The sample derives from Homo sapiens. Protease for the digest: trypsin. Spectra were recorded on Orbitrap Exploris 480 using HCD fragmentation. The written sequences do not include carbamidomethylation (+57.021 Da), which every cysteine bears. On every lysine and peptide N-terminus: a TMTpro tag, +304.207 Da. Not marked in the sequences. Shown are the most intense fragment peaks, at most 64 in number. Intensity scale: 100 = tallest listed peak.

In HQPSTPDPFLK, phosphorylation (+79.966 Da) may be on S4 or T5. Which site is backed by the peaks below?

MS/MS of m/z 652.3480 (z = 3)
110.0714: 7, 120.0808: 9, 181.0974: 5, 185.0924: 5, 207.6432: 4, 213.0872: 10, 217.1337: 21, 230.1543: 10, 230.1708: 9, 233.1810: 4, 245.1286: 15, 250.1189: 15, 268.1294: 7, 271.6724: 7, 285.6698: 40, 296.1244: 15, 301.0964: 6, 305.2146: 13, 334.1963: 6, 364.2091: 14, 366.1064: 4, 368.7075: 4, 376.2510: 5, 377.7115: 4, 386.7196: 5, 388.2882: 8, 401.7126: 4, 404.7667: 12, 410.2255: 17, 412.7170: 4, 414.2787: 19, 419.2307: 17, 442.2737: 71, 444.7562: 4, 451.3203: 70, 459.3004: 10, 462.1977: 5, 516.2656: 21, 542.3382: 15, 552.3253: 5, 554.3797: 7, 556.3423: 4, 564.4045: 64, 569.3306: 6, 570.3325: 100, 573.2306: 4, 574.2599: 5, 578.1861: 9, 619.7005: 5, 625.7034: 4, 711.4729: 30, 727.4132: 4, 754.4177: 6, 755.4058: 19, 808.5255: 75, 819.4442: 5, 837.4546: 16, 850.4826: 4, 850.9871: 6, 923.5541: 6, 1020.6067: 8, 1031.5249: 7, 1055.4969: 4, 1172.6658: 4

The site of modification is T5; the peptide is HQPST(ph)PDPFLK. Ion(s) b4++ at 377.7115 and b4 at 754.4177: match for T5, no match for S4.

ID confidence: 85%
Alternatives: HQPS(ph)TPDPFLK [15%]
Matched peaks for the first candidate:
110.07: immonium H
120.08: immonium F
185.09: int(PS)
213.09: int(PD)
217.13: int(PF-CO)
245.13: int(PF)
285.67: b2++
305.21: whole tag
334.20: b3++
366.11: int(PST(ph))
368.71: b4-H2O++
377.71: b4++
404.77: y4++
414.28: a1
419.23: b5-H3PO4++
442.27: b1
451.32: y1
542.34: a2
552.33: b2-H2O
564.40: y2
570.33: b2
574.26: b7++
578.19: int(PST(ph)PD)
711.47: y3
754.42: b4
808.53: y4
837.45: b5-H3PO4
923.55: y5
1020.61: y6